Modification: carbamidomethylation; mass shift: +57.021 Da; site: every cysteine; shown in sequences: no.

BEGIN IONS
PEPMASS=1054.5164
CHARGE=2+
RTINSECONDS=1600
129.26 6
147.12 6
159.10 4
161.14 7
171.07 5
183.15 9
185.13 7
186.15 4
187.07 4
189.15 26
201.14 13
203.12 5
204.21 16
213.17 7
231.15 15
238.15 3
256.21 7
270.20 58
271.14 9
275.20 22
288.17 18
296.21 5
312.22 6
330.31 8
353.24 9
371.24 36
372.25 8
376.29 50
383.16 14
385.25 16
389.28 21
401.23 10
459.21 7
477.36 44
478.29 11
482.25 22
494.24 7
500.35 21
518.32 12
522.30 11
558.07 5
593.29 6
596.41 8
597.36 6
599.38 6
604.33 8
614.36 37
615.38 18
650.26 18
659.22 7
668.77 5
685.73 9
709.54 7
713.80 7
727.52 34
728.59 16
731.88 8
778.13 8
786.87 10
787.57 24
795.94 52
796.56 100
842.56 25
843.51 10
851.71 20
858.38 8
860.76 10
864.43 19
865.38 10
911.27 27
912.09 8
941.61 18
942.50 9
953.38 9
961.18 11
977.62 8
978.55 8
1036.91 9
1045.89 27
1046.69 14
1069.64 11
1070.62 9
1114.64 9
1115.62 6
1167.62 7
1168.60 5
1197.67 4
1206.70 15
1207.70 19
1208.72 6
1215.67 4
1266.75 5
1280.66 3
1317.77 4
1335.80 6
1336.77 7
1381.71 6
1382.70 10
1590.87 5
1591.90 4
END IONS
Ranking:
1. TSVTEPSAEHQVDIHTTAGK, near certain
Chemical formula: C88H142N26O34 | Precursor mass error: +0.0 ppm | Matched intensity: 54% | Cleavages seen: 17 of 19 | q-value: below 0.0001 | Source protein: Propionyl-CoA carboxylase beta chain (MSMEG_1813, A0QTE7) | Position in protein: 2-21 | Observed mass: 2107.018 Da
Fragment assignments: y(1)-H2O = 129.26, y(1) = 147.12, a(2) = 161.14, b(2)-H2O = 171.07, b(2) = 189.15, y(2) = 204.21, b(3)-H2O = 270.20, y(3) = 275.20, b(3) = 288.17, b(4)-H2O = 371.24, b(4)-H2O 13C = 372.25, y(4) = 376.29, b(4) = 389.28, y(5) = 477.36, y(5) 13C = 478.29, b(5)-H2O = 500.35, b(5) = 518.32, y(6)-H2O = 596.41, y(6) = 614.36, b(6) = 615.38, y(7)-H2O = 709.54, y(7) = 727.52, y(7) 13C = 728.59, y(15)(2+) = 795.94, y(8) = 842.56, y(8) 13C = 843.51, y(16)(2+) = 860.76, y(17)(2+) = 911.27, y(9) = 941.61, y(9) 13C = 942.50, parent-H2O(2+) = 1045.89, y(10) = 1069.64, y(10) 13C = 1070.62, b(11) = 1167.62, b(11) 13C = 1168.60, y(11) = 1206.70, b(12) = 1266.75, y(12)-H2O = 1317.77, y(12) = 1335.80, b(13) = 1381.71, y(15) = 1590.87, y(15) 13C = 1591.90

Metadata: Sample: Mycolicibacterium smegmatis. Conditions of this sample: material: whole cells; medium: Middlebrook 7H9; time: mid-exponential phase (OD600 0.8); genotype: wild type. The protease used was trypsin. The data come from Orbitrap Fusion. MS2 resolution: low (0.5 m/z tolerance).